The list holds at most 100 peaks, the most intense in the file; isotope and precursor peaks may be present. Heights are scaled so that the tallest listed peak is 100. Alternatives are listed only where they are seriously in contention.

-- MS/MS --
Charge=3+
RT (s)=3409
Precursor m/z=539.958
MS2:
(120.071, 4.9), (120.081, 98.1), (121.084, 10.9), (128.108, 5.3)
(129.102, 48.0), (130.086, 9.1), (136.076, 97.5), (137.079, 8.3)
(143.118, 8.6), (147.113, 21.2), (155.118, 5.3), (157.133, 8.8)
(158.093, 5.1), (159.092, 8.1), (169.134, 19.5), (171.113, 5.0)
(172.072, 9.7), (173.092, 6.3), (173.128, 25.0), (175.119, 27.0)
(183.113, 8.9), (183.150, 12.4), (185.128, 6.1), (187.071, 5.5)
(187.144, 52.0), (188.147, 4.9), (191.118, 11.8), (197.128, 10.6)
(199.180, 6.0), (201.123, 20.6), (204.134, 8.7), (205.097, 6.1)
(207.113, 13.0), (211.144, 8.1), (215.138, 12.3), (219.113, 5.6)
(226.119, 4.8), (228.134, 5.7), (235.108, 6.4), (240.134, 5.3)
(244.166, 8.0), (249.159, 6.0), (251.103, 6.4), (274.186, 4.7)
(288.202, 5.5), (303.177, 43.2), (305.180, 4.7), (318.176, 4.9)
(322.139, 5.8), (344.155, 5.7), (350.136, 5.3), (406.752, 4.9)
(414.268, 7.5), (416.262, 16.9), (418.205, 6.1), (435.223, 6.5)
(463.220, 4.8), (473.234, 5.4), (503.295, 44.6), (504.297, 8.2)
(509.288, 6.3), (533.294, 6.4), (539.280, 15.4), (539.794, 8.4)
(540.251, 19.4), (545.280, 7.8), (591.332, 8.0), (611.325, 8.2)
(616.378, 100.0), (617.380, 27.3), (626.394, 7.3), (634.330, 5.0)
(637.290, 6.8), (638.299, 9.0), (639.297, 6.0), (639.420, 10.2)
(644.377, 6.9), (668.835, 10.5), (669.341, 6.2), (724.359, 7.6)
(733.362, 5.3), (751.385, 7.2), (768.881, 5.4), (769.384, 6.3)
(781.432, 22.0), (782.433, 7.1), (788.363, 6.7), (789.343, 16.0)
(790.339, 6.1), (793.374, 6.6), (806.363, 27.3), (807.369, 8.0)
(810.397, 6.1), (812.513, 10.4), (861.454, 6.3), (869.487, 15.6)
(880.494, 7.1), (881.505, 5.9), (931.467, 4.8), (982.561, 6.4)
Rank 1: AN(deam)YIATGNPVLSGAIR
How sure: 0.98
Modified residues: deamidation on N2
Backbone bonds with an ion: 9 of 15
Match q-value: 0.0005
Stretches of unproven order: A1-N2, A5-N8, P9-V10, G13-A14
Peak assignments: 136.076 imm Y | 137.079 imm Y M+1 | 158.093 y1-NH3 | 175.119 y1 | 187.071 b2 | 288.202 y2 | 322.139 a3 | 344.155 int ATGN | 350.136 b3 | 406.752 y8++ | 416.262 y4 | 435.223 a4 | 463.220 b4 | 503.295 y5 | 504.297 y5 M+1 | 616.378 y6 | 617.380 y6 M+1 | 788.363 b8-H2O | 789.343 b8-NH3 | 790.339 b8-NH3 M+1 | 806.363 b8 | 807.369 b8 M+1

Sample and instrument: The biological material was derived from Maribacter sp. MAR_2009_72. Sample conditions: strain: MAR_2009_72 (DSM 29384); material: cells; medium: HaHa_100V with 0.3 g/L casamino acids; treatment: galactose; dose: 2 g/L; time: harvest at OD600 0.25. Proteolysis: trypsin. Tandem mass spectra were obtained on Q Exactive HF by means of HCD fragmentation.